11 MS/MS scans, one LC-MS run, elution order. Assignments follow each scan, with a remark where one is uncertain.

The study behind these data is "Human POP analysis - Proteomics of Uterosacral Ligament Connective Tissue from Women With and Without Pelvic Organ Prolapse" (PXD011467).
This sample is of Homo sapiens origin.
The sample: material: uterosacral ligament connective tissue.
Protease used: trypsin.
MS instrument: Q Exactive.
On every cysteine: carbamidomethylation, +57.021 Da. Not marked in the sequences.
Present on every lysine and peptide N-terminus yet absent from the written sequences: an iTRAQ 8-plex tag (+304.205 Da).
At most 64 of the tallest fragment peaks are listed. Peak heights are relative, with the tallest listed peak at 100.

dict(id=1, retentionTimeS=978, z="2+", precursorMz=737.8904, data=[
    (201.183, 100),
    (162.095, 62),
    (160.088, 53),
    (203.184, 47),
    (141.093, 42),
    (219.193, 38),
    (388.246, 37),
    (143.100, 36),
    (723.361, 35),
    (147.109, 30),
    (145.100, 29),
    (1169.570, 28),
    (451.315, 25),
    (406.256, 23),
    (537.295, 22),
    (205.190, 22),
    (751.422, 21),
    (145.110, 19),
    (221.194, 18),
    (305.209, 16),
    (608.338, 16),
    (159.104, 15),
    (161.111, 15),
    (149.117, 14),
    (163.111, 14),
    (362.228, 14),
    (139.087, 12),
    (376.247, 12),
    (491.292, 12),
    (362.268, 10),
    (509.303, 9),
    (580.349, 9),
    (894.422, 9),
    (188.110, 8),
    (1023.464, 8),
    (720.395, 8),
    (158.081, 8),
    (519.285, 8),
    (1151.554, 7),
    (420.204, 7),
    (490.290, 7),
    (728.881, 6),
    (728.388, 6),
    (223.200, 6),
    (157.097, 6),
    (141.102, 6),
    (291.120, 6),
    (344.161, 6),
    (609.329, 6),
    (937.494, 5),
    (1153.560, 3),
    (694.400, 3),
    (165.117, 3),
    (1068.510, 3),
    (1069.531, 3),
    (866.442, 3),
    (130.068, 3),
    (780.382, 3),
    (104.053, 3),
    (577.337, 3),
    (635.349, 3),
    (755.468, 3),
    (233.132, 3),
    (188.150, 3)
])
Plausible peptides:
1) TMADGNEK via the M+1 peak: confident
Mods: only the fixed ones
Labelled peaks: 451.315 [y_1], 694.400 [y_3], 751.422 [y_4], 866.442 [y_5], 937.494 [y_6], 1068.510 [y_7], 406.256 [b_1], 537.295 [b_2], 608.338 [b_3], 723.361 [b_4], 780.382 [b_5], 894.422 [b_6], 1023.464 [b_7], 519.285 [b_2-18], 509.303 [a_2], 580.349 [a_3], 728.388 [precursor-18(2+)], 728.881 [precursor-17(2+)], 104.053 [immonium M], 305.209 [whole tag]

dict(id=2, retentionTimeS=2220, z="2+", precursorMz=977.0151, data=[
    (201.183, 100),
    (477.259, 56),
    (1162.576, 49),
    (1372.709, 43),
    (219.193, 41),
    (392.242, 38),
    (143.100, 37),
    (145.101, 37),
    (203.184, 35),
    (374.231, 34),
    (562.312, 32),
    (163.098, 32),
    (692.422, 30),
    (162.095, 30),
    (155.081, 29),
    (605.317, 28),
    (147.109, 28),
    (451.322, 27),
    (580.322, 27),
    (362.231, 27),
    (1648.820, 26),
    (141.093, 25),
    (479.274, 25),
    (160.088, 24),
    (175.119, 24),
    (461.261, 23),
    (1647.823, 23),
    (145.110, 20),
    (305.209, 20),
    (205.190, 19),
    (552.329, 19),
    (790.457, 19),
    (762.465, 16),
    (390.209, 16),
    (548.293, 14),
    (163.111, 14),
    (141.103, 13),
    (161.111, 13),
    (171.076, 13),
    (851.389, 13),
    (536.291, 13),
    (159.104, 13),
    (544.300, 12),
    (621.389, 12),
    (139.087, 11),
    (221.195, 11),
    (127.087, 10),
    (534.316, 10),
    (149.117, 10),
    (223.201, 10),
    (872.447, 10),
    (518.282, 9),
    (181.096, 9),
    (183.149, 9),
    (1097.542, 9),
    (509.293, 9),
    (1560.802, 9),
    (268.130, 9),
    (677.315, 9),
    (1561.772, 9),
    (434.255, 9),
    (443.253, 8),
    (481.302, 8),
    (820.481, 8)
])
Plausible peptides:
1) SSTPLPTISSSAENTR via the M+1 peak: confident
Mods: only the fixed ones
Labelled peaks: 175.119 [y_1], 390.209 [y_3], 677.315 [y_6], 851.389 [y_8], 1162.576 [y_11], 1372.709 [y_13], 1560.802 [y_15], 392.242 [b_1], 479.274 [b_2], 580.322 [b_3], 790.457 [b_5], 461.261 [b_2-18], 562.312 [b_3-18], 552.329 [a_3], 762.465 [a_5]

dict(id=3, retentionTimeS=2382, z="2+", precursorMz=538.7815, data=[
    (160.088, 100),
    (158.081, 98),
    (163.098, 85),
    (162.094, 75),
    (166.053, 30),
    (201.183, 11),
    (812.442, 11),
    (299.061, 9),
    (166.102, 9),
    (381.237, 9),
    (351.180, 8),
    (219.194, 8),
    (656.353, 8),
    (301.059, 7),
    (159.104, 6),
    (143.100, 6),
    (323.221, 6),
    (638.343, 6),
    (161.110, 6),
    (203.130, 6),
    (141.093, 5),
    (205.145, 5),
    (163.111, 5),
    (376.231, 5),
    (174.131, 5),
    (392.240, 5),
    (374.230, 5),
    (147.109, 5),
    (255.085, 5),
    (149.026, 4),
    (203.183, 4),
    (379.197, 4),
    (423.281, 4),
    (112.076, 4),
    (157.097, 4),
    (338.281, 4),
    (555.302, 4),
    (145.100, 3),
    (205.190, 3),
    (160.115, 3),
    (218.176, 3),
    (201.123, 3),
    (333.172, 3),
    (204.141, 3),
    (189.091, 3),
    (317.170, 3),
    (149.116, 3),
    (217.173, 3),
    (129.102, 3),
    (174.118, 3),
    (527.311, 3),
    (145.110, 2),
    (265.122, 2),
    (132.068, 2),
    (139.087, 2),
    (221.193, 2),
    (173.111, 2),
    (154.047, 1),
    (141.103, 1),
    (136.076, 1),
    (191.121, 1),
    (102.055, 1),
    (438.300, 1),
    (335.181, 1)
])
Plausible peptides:
1) SYTVGVM[Oxidation]: tentative
Labelled peaks: 166.053 [y_1], 265.122 [y_2], 392.240 [b_1], 555.302 [b_2], 656.353 [b_3], 812.442 [b_5], 102.055 [y_1-64], 201.123 [y_2-64], 638.343 [b_3-18], 527.311 [a_2], 136.076 [immonium Y]

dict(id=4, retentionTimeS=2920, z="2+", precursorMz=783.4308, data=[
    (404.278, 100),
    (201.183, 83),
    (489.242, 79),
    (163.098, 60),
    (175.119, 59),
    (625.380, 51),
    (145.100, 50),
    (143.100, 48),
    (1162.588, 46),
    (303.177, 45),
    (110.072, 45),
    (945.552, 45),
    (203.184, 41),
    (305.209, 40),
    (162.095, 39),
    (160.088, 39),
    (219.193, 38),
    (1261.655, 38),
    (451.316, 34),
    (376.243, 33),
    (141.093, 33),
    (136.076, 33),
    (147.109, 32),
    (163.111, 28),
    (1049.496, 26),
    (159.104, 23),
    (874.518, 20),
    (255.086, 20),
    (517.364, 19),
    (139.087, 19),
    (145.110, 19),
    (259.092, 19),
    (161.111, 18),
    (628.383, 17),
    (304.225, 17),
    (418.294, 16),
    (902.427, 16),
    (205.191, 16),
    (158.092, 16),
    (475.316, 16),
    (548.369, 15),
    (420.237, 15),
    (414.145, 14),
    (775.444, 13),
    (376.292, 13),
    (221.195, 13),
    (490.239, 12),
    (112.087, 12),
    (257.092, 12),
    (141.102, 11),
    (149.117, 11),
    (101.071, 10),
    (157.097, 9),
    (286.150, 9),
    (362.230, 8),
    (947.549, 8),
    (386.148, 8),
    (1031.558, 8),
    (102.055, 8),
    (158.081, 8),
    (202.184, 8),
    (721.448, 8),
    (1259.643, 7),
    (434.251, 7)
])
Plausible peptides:
1) VIFGIQDGEQR: confident
Mods: only the fixed ones
Termini: one end was not made by the enzyme
Labelled peaks: 175.119 [y_1], 303.177 [y_2], 489.242 [y_4], 902.427 [y_8], 1049.496 [y_9], 1162.588 [y_10], 404.278 [b_1], 517.364 [b_2], 721.448 [b_4], 158.092 [y_1-17], 286.150 [y_2-17], 945.552 [b_6-17], 376.292 [a_1], 101.071 [immonium Q], 102.055 [immonium E], 112.087 [immonium R-17]

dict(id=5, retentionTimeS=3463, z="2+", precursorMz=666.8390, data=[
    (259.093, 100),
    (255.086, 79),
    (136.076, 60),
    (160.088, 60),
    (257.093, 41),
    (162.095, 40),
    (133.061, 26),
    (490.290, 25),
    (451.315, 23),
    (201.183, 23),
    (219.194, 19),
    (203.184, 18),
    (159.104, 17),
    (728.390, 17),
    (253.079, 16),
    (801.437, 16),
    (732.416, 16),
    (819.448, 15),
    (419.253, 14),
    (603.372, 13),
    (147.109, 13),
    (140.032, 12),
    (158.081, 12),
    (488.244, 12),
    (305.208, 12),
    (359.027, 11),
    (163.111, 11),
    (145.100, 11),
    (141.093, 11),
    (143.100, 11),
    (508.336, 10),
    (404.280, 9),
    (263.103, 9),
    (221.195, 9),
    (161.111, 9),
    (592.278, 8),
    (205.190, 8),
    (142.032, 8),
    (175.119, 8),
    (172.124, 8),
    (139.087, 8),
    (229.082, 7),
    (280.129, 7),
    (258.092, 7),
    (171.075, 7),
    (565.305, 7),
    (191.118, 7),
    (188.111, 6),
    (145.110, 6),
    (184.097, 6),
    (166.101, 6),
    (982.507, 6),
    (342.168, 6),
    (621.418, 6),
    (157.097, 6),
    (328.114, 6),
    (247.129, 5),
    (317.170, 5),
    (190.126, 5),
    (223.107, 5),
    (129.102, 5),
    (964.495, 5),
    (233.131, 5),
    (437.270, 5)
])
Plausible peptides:
1) NALESYAFN: confident
Mods: only the fixed ones
Termini: one end was not made by the enzyme
Labelled peaks: 133.061 [y_1], 280.129 [y_2], 419.253 [b_1], 490.290 [b_2], 603.372 [b_3], 732.416 [b_4], 819.448 [b_5], 982.507 [b_6], 263.103 [y_2-17], 801.437 [b_5-18], 964.495 [b_6-18], 136.076 [immonium Y]

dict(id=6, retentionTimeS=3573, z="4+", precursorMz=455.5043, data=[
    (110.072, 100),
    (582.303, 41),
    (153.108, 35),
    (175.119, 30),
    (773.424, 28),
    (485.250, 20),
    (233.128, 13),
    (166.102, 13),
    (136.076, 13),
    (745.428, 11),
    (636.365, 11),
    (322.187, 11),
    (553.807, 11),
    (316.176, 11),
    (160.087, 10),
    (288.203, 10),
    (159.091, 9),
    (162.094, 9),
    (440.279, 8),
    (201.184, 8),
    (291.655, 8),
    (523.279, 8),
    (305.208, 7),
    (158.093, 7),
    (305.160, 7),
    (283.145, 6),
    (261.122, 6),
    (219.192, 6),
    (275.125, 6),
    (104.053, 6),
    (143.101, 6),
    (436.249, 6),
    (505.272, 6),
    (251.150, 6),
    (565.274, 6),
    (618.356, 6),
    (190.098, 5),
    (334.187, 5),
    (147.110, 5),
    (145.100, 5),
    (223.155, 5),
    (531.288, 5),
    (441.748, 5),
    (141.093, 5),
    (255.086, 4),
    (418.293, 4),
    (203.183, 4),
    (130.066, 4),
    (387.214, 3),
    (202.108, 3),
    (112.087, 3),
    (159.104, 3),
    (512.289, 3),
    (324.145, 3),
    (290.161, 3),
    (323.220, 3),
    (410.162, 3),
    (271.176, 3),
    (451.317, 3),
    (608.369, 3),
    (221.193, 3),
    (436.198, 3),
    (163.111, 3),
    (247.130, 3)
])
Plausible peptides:
1) MSLHHLTIPYFR: confident
Mods: only the fixed ones
Termini: one end was not made by the enzyme
Labelled peaks: 175.119 [y_1], 322.187 [y_2], 485.250 [y_3], 582.303 [y_4], 291.655 [y_4(2+)], 436.249 [b_1], 523.279 [b_2], 636.365 [b_3], 773.424 [b_4], 387.214 [b_4(2+)], 512.289 [b_6(2+)], 158.093 [y_1-17], 305.160 [y_2-17], 565.274 [y_4-17], 283.145 [y_4-17(2+)], 505.272 [b_2-18], 618.356 [b_3-18], 553.807 [b_7-18(2+)], 608.369 [a_3], 745.428 [a_4], 223.155 [int(LH-28)], 233.128 [int(PY-28)], 247.130 [int(HH-28)], 251.150 [int(LH)], 261.122 [int(PY)], 275.125 [int(HH)], 104.053 [immonium M], 110.072 [immonium H], 112.087 [immonium R-17], 136.076 [immonium Y]

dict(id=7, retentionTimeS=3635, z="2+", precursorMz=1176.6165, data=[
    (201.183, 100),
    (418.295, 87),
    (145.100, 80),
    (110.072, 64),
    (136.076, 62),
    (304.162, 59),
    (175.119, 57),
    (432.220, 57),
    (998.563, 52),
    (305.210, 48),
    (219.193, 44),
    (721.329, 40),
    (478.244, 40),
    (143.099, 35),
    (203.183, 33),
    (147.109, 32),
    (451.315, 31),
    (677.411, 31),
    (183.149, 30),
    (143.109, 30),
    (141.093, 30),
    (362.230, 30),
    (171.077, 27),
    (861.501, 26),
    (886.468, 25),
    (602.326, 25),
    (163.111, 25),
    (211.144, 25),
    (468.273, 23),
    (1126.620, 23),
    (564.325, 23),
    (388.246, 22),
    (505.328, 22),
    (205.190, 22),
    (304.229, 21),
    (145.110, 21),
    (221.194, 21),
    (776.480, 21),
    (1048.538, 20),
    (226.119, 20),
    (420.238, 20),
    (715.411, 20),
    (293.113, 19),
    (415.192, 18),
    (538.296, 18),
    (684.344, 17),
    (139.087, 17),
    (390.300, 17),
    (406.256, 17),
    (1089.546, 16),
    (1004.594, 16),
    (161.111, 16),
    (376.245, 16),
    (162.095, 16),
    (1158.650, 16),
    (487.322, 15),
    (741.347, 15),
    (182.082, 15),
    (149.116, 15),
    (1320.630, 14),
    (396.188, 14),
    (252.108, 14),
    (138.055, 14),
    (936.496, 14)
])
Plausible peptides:
1) LSLQDAVSQGVIDQDMATR via the M+1 peak: leaning
Labelled peaks: 175.119 [y_1], 478.244 [y_4], 721.329 [y_6], 1320.630 [y_12], 418.295 [b_1], 505.328 [b_2], 861.501 [b_5], 487.322 [b_2-18], 390.300 [a_1], 305.210 [whole tag]

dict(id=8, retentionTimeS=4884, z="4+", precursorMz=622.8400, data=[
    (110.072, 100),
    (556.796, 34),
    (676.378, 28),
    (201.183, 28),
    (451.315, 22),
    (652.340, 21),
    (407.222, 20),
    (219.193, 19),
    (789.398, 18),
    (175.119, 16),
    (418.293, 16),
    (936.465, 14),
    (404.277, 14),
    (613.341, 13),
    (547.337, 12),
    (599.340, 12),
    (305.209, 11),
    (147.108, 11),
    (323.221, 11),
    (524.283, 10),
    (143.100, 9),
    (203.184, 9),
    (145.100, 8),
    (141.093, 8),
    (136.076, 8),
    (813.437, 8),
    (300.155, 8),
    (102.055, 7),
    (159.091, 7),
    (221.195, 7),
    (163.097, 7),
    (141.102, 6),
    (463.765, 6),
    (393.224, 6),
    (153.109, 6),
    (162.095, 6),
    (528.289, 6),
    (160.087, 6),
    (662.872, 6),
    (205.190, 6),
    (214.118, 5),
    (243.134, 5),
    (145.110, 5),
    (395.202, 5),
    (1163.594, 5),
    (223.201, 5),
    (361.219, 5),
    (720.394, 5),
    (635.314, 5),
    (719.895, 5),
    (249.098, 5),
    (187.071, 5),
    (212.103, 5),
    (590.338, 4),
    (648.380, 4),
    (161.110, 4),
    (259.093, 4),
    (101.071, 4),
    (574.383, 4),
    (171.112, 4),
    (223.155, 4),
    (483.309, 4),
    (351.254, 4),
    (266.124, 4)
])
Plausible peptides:
1) LEEHLEGIVNIFHQYSVR via the M+1 peak: confident
Mods: only the fixed ones
Labelled peaks: 175.119 [y_1], 361.219 [y_3], 524.283 [y_4], 652.340 [y_5], 789.398 [y_6], 395.202 [y_6(2+)], 936.465 [y_7], 1163.594 [y_9], 418.293 [b_1], 547.337 [b_2], 676.378 [b_3], 813.437 [b_4], 407.222 [b_4(2+)], 463.765 [b_5(2+)], 528.289 [b_6(2+)], 556.796 [b_7(2+)], 613.341 [b_8(2+)], 662.872 [b_9(2+)], 719.895 [b_10(2+)], 635.314 [y_5-17], 648.380 [a_3], 171.112 [int(GI)], 187.071 [int(EG)], 214.118 [int(VN)], 243.134 [int(LE)], 259.093 [int(EE)], 266.124 [int(HQ)], 300.155 [int(LEG)], 101.071 [immonium Q], 102.055 [immonium E], 110.072 [immonium H], 136.076 [immonium Y], 305.209 [whole tag], 720.394 [b_10(2+) M+1]

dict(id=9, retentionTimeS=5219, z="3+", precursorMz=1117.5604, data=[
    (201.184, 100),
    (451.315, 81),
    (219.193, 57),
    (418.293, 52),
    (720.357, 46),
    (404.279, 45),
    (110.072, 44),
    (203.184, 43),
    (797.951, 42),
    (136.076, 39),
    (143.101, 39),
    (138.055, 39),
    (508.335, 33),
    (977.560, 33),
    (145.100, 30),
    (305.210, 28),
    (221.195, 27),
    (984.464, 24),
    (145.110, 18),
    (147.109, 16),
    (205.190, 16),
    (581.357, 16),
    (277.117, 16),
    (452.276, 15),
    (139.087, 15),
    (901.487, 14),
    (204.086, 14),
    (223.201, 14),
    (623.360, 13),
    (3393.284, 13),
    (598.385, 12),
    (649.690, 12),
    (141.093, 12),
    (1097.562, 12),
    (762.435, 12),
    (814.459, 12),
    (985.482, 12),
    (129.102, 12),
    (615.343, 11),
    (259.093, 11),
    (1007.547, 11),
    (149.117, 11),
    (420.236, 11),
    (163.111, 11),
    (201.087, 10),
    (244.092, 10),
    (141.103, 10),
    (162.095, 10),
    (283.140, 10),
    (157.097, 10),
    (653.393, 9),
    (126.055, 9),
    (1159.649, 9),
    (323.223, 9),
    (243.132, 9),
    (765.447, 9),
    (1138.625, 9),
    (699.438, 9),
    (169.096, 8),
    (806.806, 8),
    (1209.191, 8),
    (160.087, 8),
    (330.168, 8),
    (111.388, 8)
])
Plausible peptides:
1) IYNCELENVAEFEGLTDFSDTFK via the M+1 peak: fairly confident
Mods: only the fixed ones
Labelled peaks: 451.315 [y_1], 598.385 [y_2], 699.438 [y_3], 814.459 [y_4], 901.487 [y_5], 418.293 [b_1], 581.357 [b_2], 984.464 [b_5], 1097.562 [b_6], 136.076 [immonium Y], 305.210 [whole tag]

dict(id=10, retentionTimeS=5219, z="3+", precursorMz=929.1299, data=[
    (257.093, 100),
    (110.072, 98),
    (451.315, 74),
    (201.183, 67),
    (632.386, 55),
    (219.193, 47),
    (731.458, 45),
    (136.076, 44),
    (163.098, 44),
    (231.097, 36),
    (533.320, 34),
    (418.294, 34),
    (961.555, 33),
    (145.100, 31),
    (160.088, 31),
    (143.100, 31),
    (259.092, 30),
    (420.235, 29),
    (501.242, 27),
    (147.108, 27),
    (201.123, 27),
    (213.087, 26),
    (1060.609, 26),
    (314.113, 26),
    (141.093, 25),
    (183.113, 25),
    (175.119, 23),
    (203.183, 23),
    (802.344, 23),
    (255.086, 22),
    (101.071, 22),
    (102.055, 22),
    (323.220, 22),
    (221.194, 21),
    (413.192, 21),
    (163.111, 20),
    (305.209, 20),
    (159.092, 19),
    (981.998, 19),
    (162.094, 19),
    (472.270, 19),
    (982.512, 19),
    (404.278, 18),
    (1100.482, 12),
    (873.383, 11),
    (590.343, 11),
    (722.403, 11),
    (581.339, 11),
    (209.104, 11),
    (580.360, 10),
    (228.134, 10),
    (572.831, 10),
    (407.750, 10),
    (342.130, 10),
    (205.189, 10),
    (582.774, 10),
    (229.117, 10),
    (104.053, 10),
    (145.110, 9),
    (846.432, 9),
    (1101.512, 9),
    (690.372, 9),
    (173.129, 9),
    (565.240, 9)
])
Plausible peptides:
1) DLVVTEVTEETVNLAWDNEM[Oxidation]R via the M+2 peak: leaning
Labelled peaks: 175.119 [y_1], 565.240 [y_4], 420.235 [b_1], 533.320 [b_2], 632.386 [b_3], 731.458 [b_4], 961.555 [b_6], 1060.609 [b_7], 501.242 [y_4-64], 802.344 [y_6-64], 873.383 [y_7-64], 102.055 [immonium E], 104.053 [immonium M], 159.092 [immonium W], 305.209 [whole tag]

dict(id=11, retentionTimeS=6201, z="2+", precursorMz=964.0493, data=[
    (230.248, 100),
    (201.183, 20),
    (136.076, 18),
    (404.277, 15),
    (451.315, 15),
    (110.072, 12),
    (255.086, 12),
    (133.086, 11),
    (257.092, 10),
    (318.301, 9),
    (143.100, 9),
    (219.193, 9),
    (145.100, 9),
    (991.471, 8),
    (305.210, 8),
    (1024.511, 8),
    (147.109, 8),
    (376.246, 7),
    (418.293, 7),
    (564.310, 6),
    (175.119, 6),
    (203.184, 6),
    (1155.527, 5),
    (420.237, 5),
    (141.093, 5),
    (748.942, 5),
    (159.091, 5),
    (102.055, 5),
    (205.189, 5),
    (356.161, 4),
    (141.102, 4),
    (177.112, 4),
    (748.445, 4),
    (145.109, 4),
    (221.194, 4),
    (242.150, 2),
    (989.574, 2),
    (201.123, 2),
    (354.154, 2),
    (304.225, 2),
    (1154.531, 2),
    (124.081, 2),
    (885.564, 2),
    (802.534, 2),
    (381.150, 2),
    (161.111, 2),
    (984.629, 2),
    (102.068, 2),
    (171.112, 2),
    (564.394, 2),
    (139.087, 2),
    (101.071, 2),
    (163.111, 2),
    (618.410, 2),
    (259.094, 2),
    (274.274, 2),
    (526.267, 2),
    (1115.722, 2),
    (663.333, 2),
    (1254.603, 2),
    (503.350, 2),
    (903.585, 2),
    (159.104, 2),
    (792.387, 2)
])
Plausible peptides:
1) VVSVLTVLHQDWLN: leaning
Labelled peaks: 1024.511 [y_8], 404.277 [b_1], 503.350 [b_2], 802.534 [b_5], 903.585 [b_6], 1115.722 [b_8], 748.445 [b_11(2+)], 885.564 [b_6-18], 984.629 [b_7-18], 101.071 [immonium Q], 110.072 [immonium H], 159.091 [immonium W], 748.942 [b_11(2+) M+1]